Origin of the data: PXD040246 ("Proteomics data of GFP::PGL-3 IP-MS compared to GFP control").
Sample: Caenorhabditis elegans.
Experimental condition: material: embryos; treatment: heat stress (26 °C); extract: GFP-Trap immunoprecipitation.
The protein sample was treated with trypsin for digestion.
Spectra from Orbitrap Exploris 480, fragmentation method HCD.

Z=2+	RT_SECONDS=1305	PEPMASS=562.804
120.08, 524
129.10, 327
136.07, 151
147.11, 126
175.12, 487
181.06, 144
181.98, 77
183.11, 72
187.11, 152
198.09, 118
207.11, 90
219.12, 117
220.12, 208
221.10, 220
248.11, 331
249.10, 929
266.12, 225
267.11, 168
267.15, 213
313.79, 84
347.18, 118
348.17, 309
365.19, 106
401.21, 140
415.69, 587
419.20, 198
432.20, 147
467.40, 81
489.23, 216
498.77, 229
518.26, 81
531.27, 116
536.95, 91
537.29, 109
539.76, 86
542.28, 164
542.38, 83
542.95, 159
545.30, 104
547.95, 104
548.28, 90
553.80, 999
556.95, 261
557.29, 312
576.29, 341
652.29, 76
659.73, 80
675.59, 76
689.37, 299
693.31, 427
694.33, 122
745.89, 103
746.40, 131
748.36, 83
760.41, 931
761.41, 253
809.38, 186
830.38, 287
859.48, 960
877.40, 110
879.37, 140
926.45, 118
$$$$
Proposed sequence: QHVAIC[+57.0215]LQR
Est. probability: 0.99
Other candidates: none
Modified residues: carbamidomethylation on C6
Share of listed intensity explained: 45%
Source protein: UNC-45 (unc-45, G5EG62)
Labelled peaks: 175.12 -> y1, 248.11 -> b2-H2O, 249.10 -> b2-NH3, 266.12 -> b2, 347.18 -> b3-H2O, 348.17 -> b3-NH3, 365.19 -> b3, 419.20 -> b4-NH3, 498.77 -> y8 2+, 553.80 -> prec-H2O 2+, 576.29 -> y4, 689.37 -> y5, 760.41 -> y6, 859.48 -> y7